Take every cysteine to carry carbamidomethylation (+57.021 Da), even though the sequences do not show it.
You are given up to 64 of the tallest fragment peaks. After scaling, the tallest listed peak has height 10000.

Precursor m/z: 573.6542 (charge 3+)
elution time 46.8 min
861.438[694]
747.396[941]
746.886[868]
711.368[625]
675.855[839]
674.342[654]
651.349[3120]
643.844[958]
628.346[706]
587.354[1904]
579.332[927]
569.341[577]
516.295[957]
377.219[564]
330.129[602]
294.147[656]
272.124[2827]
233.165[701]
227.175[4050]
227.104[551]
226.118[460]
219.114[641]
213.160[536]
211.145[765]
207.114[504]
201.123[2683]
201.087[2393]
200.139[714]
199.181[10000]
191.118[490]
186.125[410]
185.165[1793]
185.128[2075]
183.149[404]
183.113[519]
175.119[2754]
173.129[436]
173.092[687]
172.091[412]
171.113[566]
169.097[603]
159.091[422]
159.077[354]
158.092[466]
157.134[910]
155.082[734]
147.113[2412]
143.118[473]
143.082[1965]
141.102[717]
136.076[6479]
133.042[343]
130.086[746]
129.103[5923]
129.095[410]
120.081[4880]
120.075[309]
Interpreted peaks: y1+ +K (147.11); y2+ +M(ox) (294.15); y5+ +PLF (651.35); y11++ (675.86); y12++ +A (711.37); y13++ +A (746.89); b2+ +LL (227.18); y1-H2O+ (129.10); y1-NH3+ (130.09); y3-CH4SO+ (377.22); y5-CH4SO+ (587.35); a2+ (199.18); AAE internal (272.12); EAE internal (330.13); F immonium (120.08)
Proposed sequence: LLAAEAEELKPLFM(ox)K
Estimated probability: 0.99
Competing matches: none
Formula: C79H131N17O23S | Calculated mass: 1717.9324 Da | Share of listed intensity explained: 49% | Bond coverage: 6 of 14 | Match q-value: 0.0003 | Protein's organism: Mus musculus

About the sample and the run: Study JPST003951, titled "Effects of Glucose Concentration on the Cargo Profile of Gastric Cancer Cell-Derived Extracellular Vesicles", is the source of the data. The sample was sourced from Mus musculus. The sample: strain: GAN-KP gastric cancer cells; material: extracellular vesicles from conditioned medium. The peptides result from digestion with trypsin. Source instrument: Q Exactive.